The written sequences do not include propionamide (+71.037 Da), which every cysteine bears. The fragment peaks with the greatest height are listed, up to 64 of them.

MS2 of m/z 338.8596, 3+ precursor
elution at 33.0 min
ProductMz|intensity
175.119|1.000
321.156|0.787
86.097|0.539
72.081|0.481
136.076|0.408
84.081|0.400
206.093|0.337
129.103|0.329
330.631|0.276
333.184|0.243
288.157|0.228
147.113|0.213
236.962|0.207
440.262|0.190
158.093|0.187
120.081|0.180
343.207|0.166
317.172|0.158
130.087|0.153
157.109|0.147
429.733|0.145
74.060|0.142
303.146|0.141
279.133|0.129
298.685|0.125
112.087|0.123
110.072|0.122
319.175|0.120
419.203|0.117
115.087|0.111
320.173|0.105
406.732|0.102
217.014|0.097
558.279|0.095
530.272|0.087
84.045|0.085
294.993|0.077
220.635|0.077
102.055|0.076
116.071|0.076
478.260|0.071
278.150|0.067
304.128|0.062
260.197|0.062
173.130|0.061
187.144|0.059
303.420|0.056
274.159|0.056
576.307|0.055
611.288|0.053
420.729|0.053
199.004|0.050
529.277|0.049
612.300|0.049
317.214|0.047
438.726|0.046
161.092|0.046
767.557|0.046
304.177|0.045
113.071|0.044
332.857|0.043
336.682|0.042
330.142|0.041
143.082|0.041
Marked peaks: 175.12 [y1+ +R] | 343.21 [y3+ +PA] | 440.26 [y4+ +P] | 220.64 [y4++] | 298.69 [y5++ +R] | 429.73 [y7++ +FD] | 304.18 [b2+ +RF] | 419.20 [b3+ +D] | 288.16 [b4++ +R] | 336.68 [b5++ +P] | 420.73 [b7++ +PA] | 157.11 [y1-H2O+] | 158.09 [y1-NH3+] | 558.28 [b4-NH3+] | 332.86 [precursor-H2O+++] | 333.18 [precursor-NH3+++] | 112.09 [imm(R-NH3)] | 120.08 [imm(F)]
Match: RFDRPPAR
Estimated probability: 0.99
Mods: none; Elemental formula: C44H71N17O11; Monoisotopic mass: 1013.5519 Da; Precursor mass error: +5.0 ppm; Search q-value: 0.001; Taxon: Homo sapiens; Measured neutral mass: 1013.557 Da; Peptide ends: one end was not made by the enzyme; Residues the ladder does not order: P6-A7

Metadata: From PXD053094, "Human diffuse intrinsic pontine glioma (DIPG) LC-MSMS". The sample originates from Homo sapiens. Conditions of this sample: material: anti-Flag immunoprecipitate from whole-cell lysate; extract: Flag affinity pull-down, SDS-PAGE gel bands. Enzyme used for proteolysis: trypsin. Instrument = Q Exactive HF; fragmentation = HCD.